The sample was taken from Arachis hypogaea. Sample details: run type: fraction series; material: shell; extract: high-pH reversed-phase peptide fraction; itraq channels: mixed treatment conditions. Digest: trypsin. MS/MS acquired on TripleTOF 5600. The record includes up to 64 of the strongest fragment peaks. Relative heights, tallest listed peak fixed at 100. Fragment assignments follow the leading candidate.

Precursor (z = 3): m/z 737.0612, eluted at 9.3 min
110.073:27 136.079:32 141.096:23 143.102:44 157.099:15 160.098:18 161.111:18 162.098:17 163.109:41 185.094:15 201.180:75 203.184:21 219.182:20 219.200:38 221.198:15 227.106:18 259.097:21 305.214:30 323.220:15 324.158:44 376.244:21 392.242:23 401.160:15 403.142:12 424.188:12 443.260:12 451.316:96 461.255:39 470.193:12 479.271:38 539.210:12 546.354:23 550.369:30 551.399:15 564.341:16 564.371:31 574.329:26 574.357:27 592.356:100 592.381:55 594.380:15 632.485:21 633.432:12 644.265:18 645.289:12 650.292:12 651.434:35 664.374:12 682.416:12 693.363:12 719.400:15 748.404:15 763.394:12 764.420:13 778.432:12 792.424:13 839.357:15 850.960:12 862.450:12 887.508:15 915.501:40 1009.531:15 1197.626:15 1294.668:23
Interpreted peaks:
- 392.242: b1
- 401.160: int(PSTD)
- 451.316: y1
- 461.255: b2-H2O
- 479.271: b2
- 564.371: a3
- 574.357: b3-H2O
- 592.356: b3
- 633.432: y3-H2O
- 651.434: y3
- 887.508: a6
- 915.501: b6
- 1009.531: y6
- 1197.626: y8
- 1294.668: y9
Matches:
- [+304.2054]-SSLPPEPSTDDQTVK[+304.2054]: secure
PTMs: an iTRAQ 8-plex tag on the N-terminus and an iTRAQ 8-plex tag on K15; Molecular formula: C81[13C]14H157N23[15N]2O34; Theoretical neutral mass: 2208.1735 Da; Error: -5.3 ppm; Explained intensity: 34%; Backbone bonds with an ion: 8 of 14; Protein match: FAD-binding PCMH-type domain-containing protein (Ahy_B02g060261, A0A445AI29); Protein positions: 46-60; Species: Arachis hypogaea; Cleavage: one end was not made by the enzyme; Order not shown by the fragments: P4-E6, S8-T9, D10-Q12, T13-V14